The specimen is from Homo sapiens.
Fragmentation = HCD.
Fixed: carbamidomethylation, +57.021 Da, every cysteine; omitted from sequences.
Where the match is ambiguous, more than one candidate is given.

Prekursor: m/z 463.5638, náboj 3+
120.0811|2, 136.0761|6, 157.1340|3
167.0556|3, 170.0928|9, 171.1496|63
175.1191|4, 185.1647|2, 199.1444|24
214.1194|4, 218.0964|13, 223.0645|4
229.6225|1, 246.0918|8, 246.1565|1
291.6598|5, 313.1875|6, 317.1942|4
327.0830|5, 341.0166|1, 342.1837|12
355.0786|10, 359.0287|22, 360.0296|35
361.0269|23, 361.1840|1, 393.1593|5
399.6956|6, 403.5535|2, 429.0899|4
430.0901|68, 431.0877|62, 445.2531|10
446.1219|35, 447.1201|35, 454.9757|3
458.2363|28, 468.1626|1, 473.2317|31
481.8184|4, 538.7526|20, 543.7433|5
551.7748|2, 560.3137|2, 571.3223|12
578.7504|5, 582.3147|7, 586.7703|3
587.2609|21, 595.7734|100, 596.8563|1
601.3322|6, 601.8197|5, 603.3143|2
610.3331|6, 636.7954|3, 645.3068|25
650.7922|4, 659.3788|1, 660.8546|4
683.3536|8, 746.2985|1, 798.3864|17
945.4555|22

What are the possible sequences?
VVNMFDTHQAAR
How sure: very high

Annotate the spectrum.
120.0811 -> imm(F) | 171.1496 -> a2 | 175.1191 -> y1 | 199.1444 -> b2 | 214.1194 -> int. VN | 218.0964 -> int. NM-CO | 246.0918 -> int. NM | 246.1565 -> y2 | 291.6598 -> y5 2+ | 313.1875 -> b3 | 317.1942 -> y3 | 342.1837 -> y6 2+ | 393.1593 -> int. NMF | 399.6956 -> y7 2+ | 445.2531 -> y4 | 473.2317 -> y8 2+ | 538.7526 -> y9 2+ | 582.3147 -> y5 | 586.7703 -> y10-H2O 2+ | 587.2609 -> y10-NH3 2+ | 595.7734 -> y10 2+ | 636.7954 -> y11-NH3 2+ | 645.3068 -> y11 2+ | 683.3536 -> y6 | 798.3864 -> y7 | 945.4555 -> y8